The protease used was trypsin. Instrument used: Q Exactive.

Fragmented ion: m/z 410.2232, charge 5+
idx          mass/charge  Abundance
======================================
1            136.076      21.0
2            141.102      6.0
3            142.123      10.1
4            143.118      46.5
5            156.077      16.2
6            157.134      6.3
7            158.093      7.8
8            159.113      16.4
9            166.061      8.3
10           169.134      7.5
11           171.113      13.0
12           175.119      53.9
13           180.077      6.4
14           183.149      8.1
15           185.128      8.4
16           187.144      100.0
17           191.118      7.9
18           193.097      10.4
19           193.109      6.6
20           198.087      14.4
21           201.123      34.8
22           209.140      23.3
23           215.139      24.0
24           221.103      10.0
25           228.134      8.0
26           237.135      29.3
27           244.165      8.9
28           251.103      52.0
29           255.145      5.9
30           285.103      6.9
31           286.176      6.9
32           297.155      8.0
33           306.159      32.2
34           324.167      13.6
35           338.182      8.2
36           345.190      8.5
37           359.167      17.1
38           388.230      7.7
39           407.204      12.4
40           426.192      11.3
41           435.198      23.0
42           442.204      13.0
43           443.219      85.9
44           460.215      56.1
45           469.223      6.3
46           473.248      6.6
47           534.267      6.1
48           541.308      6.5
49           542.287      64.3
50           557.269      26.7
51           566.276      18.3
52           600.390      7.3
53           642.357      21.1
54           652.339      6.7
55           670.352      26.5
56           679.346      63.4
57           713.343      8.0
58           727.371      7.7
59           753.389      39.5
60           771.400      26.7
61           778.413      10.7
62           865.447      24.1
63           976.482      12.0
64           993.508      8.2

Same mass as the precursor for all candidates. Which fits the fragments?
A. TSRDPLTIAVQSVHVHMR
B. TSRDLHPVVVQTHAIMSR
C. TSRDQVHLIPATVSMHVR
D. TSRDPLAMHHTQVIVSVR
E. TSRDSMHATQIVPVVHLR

A fits best.

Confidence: firm
Peak labels: int AV-CO (143.118), int IA-CO (157.134), y1-NH3 (158.093), int AV (171.113), y1 (175.119), int IA (185.128), int LT-CO (187.144), int VH-CO (209.140), int LT (215.139), int VQ (228.134), int VH (237.135), int TIA (286.176), y2 (306.159), int SVH (324.167), b3 (345.190), int SRD (359.167), y3-NH3 (426.192), b4-H2O (442.204), y3 (443.219), b4 (460.215), y4 (542.287), b5 (557.269), a6 (642.357), b6-H2O (652.339), b6 (670.352), y5 (679.346), b7-H2O (753.389), b7 (771.400), y6 (778.413), y7 (865.447), y8-NH3 (976.482), y8 (993.508)